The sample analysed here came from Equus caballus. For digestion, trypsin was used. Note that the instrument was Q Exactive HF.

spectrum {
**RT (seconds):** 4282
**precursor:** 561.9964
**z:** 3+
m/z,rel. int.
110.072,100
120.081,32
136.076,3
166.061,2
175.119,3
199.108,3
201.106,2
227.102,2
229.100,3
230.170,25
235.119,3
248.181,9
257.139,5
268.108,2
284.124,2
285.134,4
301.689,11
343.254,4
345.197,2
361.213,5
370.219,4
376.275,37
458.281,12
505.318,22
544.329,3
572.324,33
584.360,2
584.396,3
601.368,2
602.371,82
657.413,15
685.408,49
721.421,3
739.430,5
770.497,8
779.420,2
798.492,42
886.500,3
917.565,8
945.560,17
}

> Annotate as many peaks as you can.
| m/z | ion |
|---|---|
| 376.275 | y1 |
| 505.318 | y2 |
| 602.371 | y3 |
| 301.689 | y3(2+) |
| 739.430 | y4 |
| 370.219 | y4(2+) |
| 886.500 | y5 |
| 343.254 | b1 |
| 458.281 | b2 |
| 572.324 | b3 |
| 685.408 | b4 |
| 798.492 | b5 |
| 945.560 | b6 |
| 584.360 | y3-H2O |
| 721.421 | y4-H2O |
| 361.213 | y4-H2O(2+) |
| 544.329 | a3 |
| 657.413 | a4 |
| 770.497 | a5 |
| 917.565 | a6 |
| 199.108 | int PE-CO |
| 227.102 | int PE |
| 235.119 | int HP |
| 257.139 | int FH-CO |
| 285.134 | int FH |
| 110.072 | Imm-H |
| 120.081 | Imm-F |
| 230.170 | tag ion |

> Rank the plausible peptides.
[TMT6plex]-LDNLLFHPEK[TMT6plex]
Confidence in the match: 99%
Next best: none found